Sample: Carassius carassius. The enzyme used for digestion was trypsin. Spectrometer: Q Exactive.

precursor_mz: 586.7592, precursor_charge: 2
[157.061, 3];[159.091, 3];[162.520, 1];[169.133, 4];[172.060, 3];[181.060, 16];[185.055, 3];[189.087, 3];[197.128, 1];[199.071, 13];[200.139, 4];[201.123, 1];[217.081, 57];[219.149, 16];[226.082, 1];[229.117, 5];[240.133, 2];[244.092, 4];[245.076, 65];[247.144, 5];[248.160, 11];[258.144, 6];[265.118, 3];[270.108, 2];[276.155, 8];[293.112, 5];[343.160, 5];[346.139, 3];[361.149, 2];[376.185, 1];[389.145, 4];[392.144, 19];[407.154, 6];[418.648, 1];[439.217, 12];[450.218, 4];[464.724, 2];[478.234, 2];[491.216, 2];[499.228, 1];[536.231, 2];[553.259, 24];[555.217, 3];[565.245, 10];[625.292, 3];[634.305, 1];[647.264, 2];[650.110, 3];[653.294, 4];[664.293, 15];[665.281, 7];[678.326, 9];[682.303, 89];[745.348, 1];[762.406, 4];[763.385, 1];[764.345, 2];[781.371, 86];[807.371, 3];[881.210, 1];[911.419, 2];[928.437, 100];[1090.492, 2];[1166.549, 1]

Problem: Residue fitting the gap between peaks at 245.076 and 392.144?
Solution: The interval measures 147.068 and matches phenylalanine (F), residue mass 147.068.

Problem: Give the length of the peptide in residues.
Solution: It contains 9 residues.

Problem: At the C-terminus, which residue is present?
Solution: Lysine (K).

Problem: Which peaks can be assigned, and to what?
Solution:
| m/z | ion |
|---|---|
| 928.437 | y7 |
| 682.303 | y5 |
| 781.371 | y6 |
| 245.076 | b2 |
| 217.081 | a2 |
| 553.259 | y4 |
| 392.144 | b3 |
| 219.149 | internal FV-CO |
| 664.293 | y5-H2O |
| 439.217 | y3 |
| 276.155 | y2 |
| 665.281 | y5-NH3 |
| 258.144 | y2-H2O |
| 407.154 | internal ENY |
| 247.144 | internal FV |
| 229.117 | internal VE |
| 343.160 | internal VEN |
| 293.112 | internal YE |
| 244.092 | internal EN |
| 389.145 | internal ENY-H2O |
| 265.118 | internal YE-CO |
| 911.419 | y7-NH3 |
| 464.724 | y7++ |
| 536.231 | y4-NH3 |
| 764.345 | y6-NH3 |
| 491.216 | b4 |
| 201.123 | internal VE-CO |
| 226.082 | internal EN-H2O |
| 376.185 | internal EFV |

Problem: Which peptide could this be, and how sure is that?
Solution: DEFVENYEK
Posterior probability: 0.99
Alternative assignments: none close

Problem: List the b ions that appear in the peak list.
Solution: b2, b3 and b4.

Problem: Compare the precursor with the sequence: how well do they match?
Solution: By calculation the m/z is 586.7589, which means an error of +0.4 ppm.

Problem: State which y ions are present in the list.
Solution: y2, y3, y4, y5, y6 and y7.